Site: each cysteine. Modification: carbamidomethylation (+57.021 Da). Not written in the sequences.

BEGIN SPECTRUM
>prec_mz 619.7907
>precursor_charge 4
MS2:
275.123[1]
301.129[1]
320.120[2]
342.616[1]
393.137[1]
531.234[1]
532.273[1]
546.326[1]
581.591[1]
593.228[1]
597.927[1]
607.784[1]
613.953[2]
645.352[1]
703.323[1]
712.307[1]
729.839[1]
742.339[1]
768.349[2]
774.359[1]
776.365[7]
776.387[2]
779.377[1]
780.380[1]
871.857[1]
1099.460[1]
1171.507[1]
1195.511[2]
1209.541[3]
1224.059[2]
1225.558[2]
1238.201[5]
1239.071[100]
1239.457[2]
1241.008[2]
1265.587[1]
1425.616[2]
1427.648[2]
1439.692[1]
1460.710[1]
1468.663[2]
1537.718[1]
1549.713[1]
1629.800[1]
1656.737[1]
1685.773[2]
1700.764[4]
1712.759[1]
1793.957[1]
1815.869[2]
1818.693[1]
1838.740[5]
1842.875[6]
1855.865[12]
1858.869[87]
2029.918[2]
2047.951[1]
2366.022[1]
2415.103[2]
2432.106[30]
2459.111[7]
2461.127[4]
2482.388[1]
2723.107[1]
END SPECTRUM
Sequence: no peptide assigned
Precursor neutral mass: 2475.134 Da

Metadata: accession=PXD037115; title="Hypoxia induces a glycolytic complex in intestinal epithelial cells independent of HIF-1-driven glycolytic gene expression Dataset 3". Sample source (organism): Homo sapiens. Recorded for this sample: strain: Caco-2; material: cells. Proteins were digested with trypsin. Instrument | Q Exactive. Where isotope peaks gave a fragment's charge, it was converted to its singly charged m/z.